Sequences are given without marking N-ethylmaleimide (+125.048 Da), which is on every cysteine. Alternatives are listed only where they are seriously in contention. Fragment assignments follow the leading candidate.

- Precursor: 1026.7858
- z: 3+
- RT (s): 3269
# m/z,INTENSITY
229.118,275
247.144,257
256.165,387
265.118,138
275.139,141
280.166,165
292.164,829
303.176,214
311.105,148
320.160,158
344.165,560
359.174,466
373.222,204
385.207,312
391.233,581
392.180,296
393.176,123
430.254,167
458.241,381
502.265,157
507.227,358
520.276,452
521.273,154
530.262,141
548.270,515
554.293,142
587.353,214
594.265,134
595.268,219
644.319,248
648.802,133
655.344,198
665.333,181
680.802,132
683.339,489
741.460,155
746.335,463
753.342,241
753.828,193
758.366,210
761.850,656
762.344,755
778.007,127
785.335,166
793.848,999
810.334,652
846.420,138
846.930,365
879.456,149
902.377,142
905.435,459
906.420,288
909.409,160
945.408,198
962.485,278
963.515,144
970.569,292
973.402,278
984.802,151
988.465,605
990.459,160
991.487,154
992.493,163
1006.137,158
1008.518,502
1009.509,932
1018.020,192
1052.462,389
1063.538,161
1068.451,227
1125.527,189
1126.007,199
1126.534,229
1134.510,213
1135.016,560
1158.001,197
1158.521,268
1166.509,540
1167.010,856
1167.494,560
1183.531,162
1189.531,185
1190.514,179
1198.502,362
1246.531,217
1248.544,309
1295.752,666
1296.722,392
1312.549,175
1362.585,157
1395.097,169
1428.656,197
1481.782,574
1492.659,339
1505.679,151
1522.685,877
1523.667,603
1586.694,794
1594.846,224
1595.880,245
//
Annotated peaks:
- b2-NH3, 275.139
- b2, 292.164
- y2, 303.176
- internal PVM(ox), 344.165
- b3-H2O, 373.222
- b3, 391.233
- internal VEY, 392.180
- b4-H2O, 502.265
- internal YPVM(ox), 507.227
- b4, 520.276
- y8²⁺, 595.268
- y4, 644.319
- y10-CH4SO²⁺, 648.802
- a5, 655.344
- b5-H2O, 665.333
- y10²⁺, 680.802
- b5, 683.339
- y5, 758.366
- y12-CH4SO²⁺, 761.850
- y12-NH3²⁺, 785.335
- y12²⁺, 793.848
- b7, 879.456
- y6, 905.435
- b16²⁺, 945.408
- y7-CH4SO, 988.465
- y7, 1052.462
- y8-CH4SO, 1125.527
- y8-CH4SO+i, 1126.534
- y19-CH4SO²⁺, 1166.509
- y19-CH4SO²⁺+i, 1167.010
- y8, 1189.531
- y19²⁺, 1198.502
- y9, 1246.531
- b12, 1492.659
- y12-CH4SO, 1522.685
- y12, 1586.694
Ranking: {"YKVEYPVM(ox)YSTDPENGHM(ox)FNCIQR": "99%"}
Mass error: -0.1 ppm
Matched intensity: 43%
Bonds covered: 14 of 23
Taxon: Rattus norvegicus
Order not shown by the fragments: Y1-K2, P6-V7, M8-D12, P13-E14, C21-I22, Q23-R24

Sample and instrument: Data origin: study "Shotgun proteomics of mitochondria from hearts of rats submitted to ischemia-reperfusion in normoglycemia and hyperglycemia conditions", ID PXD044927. Sampled organism(s): Rattus norvegicus. Study of how hyperglycemia affects heart sensitivity to ischemia-reperfusion. Isolated rat hearts were perfused ex vivo with normoglycemic or hyperglycemic Krebs-Henseleit buffer and submitted to ischemia-reperfusion, and cardiac mitochondria were analysed by label-free shotgun proteomics. Conditions of this sample: material: cardiac mitochondria; treatment: ex vivo ischemia-reperfusion; medium: hyperglycemic Krebs-Henseleit buffer. Digestion protease: trypsin. Measured on Q Exactive HF.